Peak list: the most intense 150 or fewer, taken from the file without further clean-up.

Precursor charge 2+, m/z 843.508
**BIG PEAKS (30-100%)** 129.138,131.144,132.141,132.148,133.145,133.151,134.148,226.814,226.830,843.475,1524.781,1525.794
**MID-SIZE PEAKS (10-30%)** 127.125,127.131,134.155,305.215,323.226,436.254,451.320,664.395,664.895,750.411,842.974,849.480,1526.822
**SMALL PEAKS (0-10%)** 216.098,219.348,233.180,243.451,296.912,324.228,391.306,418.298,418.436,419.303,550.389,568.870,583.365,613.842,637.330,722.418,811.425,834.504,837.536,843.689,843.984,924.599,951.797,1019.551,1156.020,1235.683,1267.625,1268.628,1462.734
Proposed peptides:
1. (tmtpro)-MSNLVTSVVK(tmtpro) [firm, 99%]
Mods: a TMTpro tag on the N-terminus and a TMTpro tag on K10 | Matched intensity: 51% | Precursor neutral mass: 1685.001 Da
Fragment annotation:
m/z 127.125: reporter
m/z 127.131: reporter
m/z 129.138: reporter
m/z 131.144: reporter
m/z 132.141: reporter
m/z 132.148: reporter
m/z 133.145: reporter
m/z 133.151: reporter
m/z 134.148: reporter
m/z 134.155: reporter
m/z 305.215: tag ion
m/z 436.254: b1+
m/z 451.320: y1+
m/z 550.389: y2+
m/z 637.330: b3+
m/z 722.418: a4+
m/z 750.411: b4+
m/z 834.504: parent-H2O++
m/z 837.536: y5+
m/z 849.480: b5+
m/z 1019.551: b7-H2O+

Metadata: Peptides were generated by digestion with trypsin. Spectra from Orbitrap Fusion Lumos.